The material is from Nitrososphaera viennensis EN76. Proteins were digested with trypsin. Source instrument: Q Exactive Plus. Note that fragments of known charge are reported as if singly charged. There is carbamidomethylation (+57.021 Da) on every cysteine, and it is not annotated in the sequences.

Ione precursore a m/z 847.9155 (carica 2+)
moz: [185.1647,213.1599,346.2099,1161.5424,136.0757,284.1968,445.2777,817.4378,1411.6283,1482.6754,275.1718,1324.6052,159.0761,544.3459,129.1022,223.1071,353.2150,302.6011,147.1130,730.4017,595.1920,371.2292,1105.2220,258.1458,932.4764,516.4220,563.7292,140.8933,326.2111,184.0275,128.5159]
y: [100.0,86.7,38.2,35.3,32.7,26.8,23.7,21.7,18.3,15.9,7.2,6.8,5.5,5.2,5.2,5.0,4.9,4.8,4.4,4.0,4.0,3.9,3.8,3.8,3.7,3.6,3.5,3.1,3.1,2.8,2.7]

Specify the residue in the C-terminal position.
K, that is, lysine.

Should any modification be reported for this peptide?
The answer is no.

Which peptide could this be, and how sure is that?
VIASYDNDSADVVAQK
Match confidence: 0.99

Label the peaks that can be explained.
{"129.1022": "y1-H2O", "136.0757": "immonium Y", "147.1130": "y1", "159.0761": "int. AS", "185.1647": "a2", "213.1599": "b2", "258.1458": "y2-NH3", "275.1718": "y2", "284.1968": "b3", "346.2099": "y3", "353.2150": "b4-H2O", "371.2292": "b4", "445.2777": "y4", "544.3459": "y5", "730.4017": "y7", "817.4378": "y8", "932.4764": "y9", "1161.5424": "y11", "1324.6052": "y12", "1411.6283": "y13", "1482.6754": "y14"}

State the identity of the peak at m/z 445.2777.
The signal at m/z 445.2777 is annotated y4: the last 4 residues (VAQK), charge 1+.